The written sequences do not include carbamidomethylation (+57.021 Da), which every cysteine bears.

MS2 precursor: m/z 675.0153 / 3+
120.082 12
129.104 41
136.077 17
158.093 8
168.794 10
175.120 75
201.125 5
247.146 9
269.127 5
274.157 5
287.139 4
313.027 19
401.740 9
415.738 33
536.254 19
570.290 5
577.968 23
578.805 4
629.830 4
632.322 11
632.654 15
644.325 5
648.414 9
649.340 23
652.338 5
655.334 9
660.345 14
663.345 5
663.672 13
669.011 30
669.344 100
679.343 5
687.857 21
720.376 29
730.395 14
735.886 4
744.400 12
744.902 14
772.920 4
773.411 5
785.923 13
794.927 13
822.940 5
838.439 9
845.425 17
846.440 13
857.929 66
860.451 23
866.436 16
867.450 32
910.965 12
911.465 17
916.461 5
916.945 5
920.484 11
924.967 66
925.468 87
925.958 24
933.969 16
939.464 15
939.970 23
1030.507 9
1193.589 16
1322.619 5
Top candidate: KYPRREYYFAITMER
Confidence in the match: 99%
Formula: C93H139N25O24S
Theoretical neutral mass: 2022.0146 Da
Bond coverage: 12 of 14
Neutral mass: 2022.024 Da
Order not shown by the fragments: P3-R5
Fragment ions:
- precursor-NH3+++, 669.344
- b14++ isotope, 925.468
- y1, 175.120
- b14++, 924.967
- y13-NH3++, 857.929
- b6++, 415.738
- y7, 867.450
- precursor-H2O+++, 669.011
- y6, 720.376
- y5, 649.340
- b13++, 860.451
- y13+++, 577.968
- y14-NH3++ isotope, 939.970
- b10++, 687.857
- y4, 536.254
- imm(Y), 136.077
- y13++, 866.436
- y14-NH3++, 939.464
- y14+++ isotope, 632.654
- b11++ isotope, 744.902
- b12-H2O++, 785.923
- b12++, 794.927
- b11++, 744.400
- imm(F), 120.082
- y14+++, 632.322
- y8, 1030.507
- y1-NH3, 158.093
- b8-NH3++, 570.290
- b10-NH3++, 679.343
- b2-H2O, 274.157
- y10, 1322.619
- b9++, 652.338
- b14-NH3++, 916.461
- b11-NH3++, 735.886
- b8++, 578.805
- y2-NH3, 287.139

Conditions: organism=Homo sapiens. Peptides were generated by digestion with trypsin. Fragmentation method: HCD.